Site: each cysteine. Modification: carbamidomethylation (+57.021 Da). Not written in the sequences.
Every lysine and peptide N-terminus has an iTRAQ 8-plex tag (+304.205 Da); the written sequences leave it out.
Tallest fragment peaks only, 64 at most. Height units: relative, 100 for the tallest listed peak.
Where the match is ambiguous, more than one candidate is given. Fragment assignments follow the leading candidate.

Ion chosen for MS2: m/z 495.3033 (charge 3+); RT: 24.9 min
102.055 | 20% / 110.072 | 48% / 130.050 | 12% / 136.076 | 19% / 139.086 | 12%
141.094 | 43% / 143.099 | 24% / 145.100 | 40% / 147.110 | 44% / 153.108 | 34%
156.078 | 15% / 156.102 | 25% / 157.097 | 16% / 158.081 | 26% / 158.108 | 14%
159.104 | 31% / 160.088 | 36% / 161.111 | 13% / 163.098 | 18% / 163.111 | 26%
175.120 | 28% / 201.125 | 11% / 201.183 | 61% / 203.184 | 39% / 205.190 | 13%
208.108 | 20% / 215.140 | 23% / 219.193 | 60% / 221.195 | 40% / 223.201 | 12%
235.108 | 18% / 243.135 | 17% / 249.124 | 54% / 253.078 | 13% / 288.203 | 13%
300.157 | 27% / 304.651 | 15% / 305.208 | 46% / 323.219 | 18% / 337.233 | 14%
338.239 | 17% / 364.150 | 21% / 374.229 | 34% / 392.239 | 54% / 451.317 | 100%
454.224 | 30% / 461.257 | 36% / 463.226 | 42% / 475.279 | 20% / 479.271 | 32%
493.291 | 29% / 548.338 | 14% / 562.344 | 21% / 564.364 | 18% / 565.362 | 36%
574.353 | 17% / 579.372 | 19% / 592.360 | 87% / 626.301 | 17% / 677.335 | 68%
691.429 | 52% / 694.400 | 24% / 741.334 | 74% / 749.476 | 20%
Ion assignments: 451.317 y1 +K; 565.362 y2 +N; 694.400 y3 +E; 392.239 b1 +S; 493.291 b2 +T; 592.360 b3 +V; 691.429 b4 +V; 548.338 y2-NH3; 475.279 b2-H2O; 574.353 b3-H2O; 564.364 a3; 102.055 immonium E
Putative IDs:
* STVVVENK, very strong, 99%
Modified residues: only the fixed ones; Molecular formula: C51[13C]14H114N16[15N]2O20; Calculated mass: 1482.8867 Da; Error: +0.9 ppm; Cleavages seen: 7 of 7; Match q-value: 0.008; Protein: protein-glutamine gamma-glutamyltransferase (C7M84_009443, A0A423T6S9); Residues whose order the peaks leave open: none

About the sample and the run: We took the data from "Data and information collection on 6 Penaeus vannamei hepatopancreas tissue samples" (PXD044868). Species: Penaeus vannamei. Hepatopancreas protein extraction, iTRAQ labelling of pooled subgroups (3 per group), LC-MS/MS on a Q Exactive HF. Recorded for this sample: material: hepatopancreas; treatment: white spot syndrome virus infection; time: 12 h post infection. Proteins were subjected to digestion with trypsin. MS/MS acquired on Q Exactive HF.